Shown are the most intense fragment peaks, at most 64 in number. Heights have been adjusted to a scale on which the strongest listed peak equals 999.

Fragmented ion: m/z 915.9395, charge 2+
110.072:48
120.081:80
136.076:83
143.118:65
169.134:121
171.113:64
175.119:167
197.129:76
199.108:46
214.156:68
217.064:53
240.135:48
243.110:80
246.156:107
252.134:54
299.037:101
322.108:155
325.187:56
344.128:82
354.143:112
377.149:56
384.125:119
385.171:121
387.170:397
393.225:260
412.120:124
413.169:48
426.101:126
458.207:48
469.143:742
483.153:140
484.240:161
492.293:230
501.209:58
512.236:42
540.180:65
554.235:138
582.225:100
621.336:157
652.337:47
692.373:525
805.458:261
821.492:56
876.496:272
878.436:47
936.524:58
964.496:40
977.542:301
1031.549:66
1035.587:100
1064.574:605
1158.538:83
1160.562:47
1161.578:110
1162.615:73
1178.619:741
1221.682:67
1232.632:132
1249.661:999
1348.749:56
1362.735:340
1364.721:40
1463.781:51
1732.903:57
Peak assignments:
- y1 +R, 175.119
- y2 +A, 246.156
- y3 +F, 393.225
- y4 +V, 492.293
- y5 +E, 621.336
- y6 +A, 692.373
- y7 +I, 805.458
- y8 +A, 876.496
- y9 +T, 977.542
- y10 +S, 1064.574
- y11 +N, 1178.619
- y12 +A, 1249.661
- y13 +I, 1362.735
- b2 +AV, 171.113
- b3 +C(triox), 322.108
- b4 +M(ox), 469.143
- b5 +I, 582.225
- y12-NH3, 1232.632
- a2, 143.118
- a5, 554.235
- C(triox)M(ox) internal, 299.037
- C(triox)M(ox)I internal, 412.120
- imm. F, 120.081
Proposed peptide: AVC(triox)M(ox)IANSTAIAEVFAR
Assignment confidence: high, 90%
Close rivals: none found
Error: -0.4 ppm
Intensity explained: 67%
Cleavages seen: 15 of 16
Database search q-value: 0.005
Protein's organism: Trypanosoma brucei
Observed mass: 1829.864 Da
Order taken from the database: A1-V2

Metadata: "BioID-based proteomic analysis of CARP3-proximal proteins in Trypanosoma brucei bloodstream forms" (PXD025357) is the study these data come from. Species sampled: Trypanosoma brucei. Recorded for this sample: material: cells; time: bloodstream form. Protein digestion was performed with trypsin. Data acquired on Q Exactive. Fragments with a clear isotope pattern were recalculated as singly charged ions.